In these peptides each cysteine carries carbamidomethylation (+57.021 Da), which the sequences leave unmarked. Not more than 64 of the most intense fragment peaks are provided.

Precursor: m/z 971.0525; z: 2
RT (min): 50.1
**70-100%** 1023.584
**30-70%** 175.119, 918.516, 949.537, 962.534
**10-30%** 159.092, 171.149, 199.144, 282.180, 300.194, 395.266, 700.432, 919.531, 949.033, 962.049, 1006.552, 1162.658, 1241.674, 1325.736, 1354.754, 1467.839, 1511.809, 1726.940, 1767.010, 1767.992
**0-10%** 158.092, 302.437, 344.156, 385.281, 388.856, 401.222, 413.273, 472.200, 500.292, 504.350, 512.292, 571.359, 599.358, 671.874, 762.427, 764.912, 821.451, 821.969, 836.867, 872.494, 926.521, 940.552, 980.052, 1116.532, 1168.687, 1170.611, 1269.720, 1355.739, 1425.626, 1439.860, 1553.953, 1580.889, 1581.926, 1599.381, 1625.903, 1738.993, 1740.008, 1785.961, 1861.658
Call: VVTLWYRPPELLLGER, 99%
Modified residues: none
Elemental formula: C92H145N23O23
Calculated mass: 1940.0884 Da
Backbone bonds with an ion: 12 of 15
Stretches of unproven order: P9-E10, G14-E15
Peaks accounted for: 175.119 = y1 | 700.432 = y6 | 926.521 = y8 | 1023.584 = y9 | 512.292 = y9++ | 671.874 = y11++ | 764.912 = y12++ | 821.451 = y13++ | 199.144 = b2 | 300.194 = b3 | 413.273 = b4 | 599.358 = b5 | 762.427 = b6 | 918.516 = b7 | 1241.674 = b10 | 1354.754 = b11 | 1467.839 = b12 | 1580.889 = b13 | 1767.010 = b15 | 158.092 = y1-NH3 | 344.156 = y3-NH3 | 1006.552 = y9-NH3 | 1162.658 = y10-NH3 | 1325.736 = y11-NH3 | 1511.809 = y12-NH3 | 282.180 = b3-H2O | 395.266 = b4-H2O | 171.149 = a2 | 385.281 = a4 | 571.359 = a5 | 1738.993 = a15 | 962.049 = p-H2O++ | 962.534 = p-NH3++ | 159.092 = W immonium | 1740.008 = a15 13C

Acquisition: Fragmentation | HCD. These are synthetic peptides, not a digest.